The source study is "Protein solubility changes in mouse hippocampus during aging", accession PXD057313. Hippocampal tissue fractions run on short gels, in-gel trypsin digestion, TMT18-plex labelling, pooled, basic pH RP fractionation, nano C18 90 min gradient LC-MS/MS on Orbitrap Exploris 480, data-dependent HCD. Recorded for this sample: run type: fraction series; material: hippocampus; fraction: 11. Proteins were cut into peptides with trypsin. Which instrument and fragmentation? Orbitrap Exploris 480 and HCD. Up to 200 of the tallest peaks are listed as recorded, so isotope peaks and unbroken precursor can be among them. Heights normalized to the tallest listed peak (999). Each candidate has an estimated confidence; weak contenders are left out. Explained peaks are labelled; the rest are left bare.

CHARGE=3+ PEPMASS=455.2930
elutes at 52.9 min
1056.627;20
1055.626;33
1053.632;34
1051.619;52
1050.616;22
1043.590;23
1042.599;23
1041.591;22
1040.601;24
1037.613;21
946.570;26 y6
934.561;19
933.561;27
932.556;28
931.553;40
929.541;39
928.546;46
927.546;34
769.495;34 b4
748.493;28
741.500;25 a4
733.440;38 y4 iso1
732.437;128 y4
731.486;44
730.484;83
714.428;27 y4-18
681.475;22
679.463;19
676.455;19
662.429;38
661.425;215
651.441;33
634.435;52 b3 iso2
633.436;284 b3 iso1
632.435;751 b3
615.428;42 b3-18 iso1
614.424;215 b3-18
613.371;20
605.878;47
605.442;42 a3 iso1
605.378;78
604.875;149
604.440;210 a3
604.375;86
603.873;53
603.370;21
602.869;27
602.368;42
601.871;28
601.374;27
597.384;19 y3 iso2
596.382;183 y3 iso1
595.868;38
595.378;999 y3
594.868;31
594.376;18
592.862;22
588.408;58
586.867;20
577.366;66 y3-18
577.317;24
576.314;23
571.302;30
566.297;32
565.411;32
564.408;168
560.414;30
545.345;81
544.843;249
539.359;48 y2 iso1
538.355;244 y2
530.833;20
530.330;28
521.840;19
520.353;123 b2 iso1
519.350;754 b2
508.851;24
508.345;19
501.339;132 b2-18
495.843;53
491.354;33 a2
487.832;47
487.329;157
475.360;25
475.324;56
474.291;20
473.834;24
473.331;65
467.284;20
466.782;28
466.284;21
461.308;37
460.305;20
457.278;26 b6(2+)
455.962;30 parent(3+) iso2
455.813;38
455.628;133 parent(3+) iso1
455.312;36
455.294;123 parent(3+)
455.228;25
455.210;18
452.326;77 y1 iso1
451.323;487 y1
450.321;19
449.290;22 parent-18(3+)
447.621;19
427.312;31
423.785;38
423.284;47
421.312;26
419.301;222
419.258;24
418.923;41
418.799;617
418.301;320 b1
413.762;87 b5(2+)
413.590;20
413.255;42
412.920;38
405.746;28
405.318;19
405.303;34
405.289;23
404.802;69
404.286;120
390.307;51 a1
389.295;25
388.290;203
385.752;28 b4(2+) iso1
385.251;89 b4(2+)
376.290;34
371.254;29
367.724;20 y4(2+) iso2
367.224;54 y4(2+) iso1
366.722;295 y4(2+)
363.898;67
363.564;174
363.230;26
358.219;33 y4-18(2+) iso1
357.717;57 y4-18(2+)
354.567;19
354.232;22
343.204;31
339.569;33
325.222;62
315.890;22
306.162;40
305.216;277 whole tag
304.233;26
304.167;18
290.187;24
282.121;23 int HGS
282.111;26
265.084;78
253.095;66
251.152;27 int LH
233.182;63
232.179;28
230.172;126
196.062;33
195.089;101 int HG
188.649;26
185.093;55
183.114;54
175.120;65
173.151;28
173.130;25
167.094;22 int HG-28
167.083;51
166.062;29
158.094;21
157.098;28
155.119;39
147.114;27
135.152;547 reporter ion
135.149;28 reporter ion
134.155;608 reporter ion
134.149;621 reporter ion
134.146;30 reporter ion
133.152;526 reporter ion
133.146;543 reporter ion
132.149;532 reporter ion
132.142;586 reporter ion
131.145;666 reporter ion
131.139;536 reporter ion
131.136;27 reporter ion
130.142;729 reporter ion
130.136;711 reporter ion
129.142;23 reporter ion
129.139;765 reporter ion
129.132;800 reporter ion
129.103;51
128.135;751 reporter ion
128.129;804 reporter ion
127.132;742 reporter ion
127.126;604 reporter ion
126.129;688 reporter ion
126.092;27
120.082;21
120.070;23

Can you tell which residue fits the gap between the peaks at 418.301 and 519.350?
The observed gap, 101.049, agrees with the residue mass of threonine (T), 101.048.

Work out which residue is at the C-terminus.
K = lysine.

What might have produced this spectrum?
[TMTpro]-LTLHGSK[TMTpro]
Reliability: 0.98

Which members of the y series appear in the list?
y1, y2, y3, y4 and y6.

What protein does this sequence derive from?
Plexin-B1 (Plxnb1, Q8CJH3), residues 1178 to 1184.

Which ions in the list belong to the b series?
b1, b2, b3, b4, b5 and b6.